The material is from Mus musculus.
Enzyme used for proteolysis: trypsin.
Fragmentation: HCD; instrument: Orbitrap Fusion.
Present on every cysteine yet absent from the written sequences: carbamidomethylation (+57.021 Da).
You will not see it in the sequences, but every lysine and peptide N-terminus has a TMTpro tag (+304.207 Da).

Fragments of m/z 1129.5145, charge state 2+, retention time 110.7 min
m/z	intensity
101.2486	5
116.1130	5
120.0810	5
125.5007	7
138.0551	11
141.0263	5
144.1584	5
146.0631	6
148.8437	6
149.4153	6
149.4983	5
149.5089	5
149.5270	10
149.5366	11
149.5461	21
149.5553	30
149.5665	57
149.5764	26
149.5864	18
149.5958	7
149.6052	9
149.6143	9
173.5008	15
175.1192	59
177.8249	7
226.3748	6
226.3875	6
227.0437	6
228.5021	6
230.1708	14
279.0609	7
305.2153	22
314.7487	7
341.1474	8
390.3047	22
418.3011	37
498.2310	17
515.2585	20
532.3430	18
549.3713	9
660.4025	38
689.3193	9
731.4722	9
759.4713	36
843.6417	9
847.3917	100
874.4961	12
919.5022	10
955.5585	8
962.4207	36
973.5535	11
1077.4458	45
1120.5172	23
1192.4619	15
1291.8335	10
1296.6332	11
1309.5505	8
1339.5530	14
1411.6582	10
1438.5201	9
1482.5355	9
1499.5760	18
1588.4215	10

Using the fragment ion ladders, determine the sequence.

A precursor at m/z 1129.5145 with charge 2+ means a neutral mass of 2257.014 Da.

y ladder (C-terminus first), start = water + proton (19.018):
y1 175.1192: +156.1014 = R
y? 515.2585: +340.1393 = unidentified residues
y? 689.3193: +174.0608 = a mass that would fit S + S
y? 847.3917: +158.0724 = a gap consistent with A + S, or G + T
y? 962.4207: +115.0290 = D
y? 1077.4458: +115.0251 = D
y? 1192.4619: +115.0161 = D
y? 1499.5760: +307.1141 = a gap consistent with C(+57.02) + F
The last y ion falls 758.45 short of MH+, which corresponds to unidentified residues

From the N-terminus, the b series, with one proton (1.007) as its origin:
b1 418.3011: +417.2938 = L/I with the terminal +304.21
b2 532.3430: +114.0419 = N
b3 660.4025: +128.0595 = Q
b4 759.4713: +99.0688 = V
b5 919.5022: +160.0309 = C(+57.02)
b? 1296.6332: +377.1310 = unidentified residues
b? 1411.6582: +115.0250 = D

Between the cleavages of b 919.5022 and y 1192.4619, by the precursor mass: 147.06 = F

These steps get as far as LNQVCFDDD[gap 158.0724][gap 174.0608][gap 340.1393]R, leaving the gaps open. Any L could be I.

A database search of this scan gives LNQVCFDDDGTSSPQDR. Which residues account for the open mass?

- GT: calculated 158.069, observed 158.0724
- SS: calculated 174.064, observed 174.0608
- PQD: calculated 340.138, observed 340.1393
The whole peptide comes to 2257.024 Da, against 2257.014 measured.

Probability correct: 99%
Identified fragments: 847.3917 [y8]; 175.1192 [y1]; 1077.4458 [y10]; 660.4025 [b3]; 418.3011 [b1]; 962.4207 [y9]; 759.4713 [b4]; 1120.5172 [precursor-H2O(2+)]; 390.3047 [a1]; 305.2153 [intact tag]; 515.2585 [y4]; 532.3430 [b2]; 1499.5760 [y13]; 498.2310 [y4-NH3]; 1192.4619 [y11]; 1339.5530 [y12]; 1296.6332 [b8]; 1411.6582 [b9]; 919.5022 [b5]; 1482.5355 [y13-NH3]; 731.4722 [a4]; 689.3193 [y6]; 341.1474 [internal-PQD]; 120.0810 [imm(F)]